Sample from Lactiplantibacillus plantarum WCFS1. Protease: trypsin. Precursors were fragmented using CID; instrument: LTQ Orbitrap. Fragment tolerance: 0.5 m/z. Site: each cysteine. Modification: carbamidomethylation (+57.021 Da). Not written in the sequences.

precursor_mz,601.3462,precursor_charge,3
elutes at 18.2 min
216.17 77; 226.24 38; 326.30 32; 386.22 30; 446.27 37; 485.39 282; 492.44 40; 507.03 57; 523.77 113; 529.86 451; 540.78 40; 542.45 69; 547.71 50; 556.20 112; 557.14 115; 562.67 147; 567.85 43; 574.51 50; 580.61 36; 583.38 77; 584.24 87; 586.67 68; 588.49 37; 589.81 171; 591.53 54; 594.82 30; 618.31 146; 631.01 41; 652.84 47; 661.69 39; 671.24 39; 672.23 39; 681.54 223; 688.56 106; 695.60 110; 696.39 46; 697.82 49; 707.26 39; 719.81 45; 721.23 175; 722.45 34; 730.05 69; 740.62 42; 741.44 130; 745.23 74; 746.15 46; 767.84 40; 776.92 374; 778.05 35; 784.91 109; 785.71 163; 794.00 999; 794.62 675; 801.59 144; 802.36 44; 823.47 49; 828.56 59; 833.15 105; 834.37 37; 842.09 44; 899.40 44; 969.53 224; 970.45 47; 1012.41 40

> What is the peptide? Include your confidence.
TNPKTYQPALNKSLVK, 99%

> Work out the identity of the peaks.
{"216.17": "b2", "446.27": "y4", "485.39": "y9²⁺", "529.86": "y14³⁺", "542.45": "b5", "574.51": "y5", "631.01": "y11²⁺", "681.54": "y12²⁺", "688.56": "y6", "794.00": "y14²⁺", "801.59": "y7", "828.56": "b15²⁺", "969.53": "y9", "970.45": "y9 M+1"}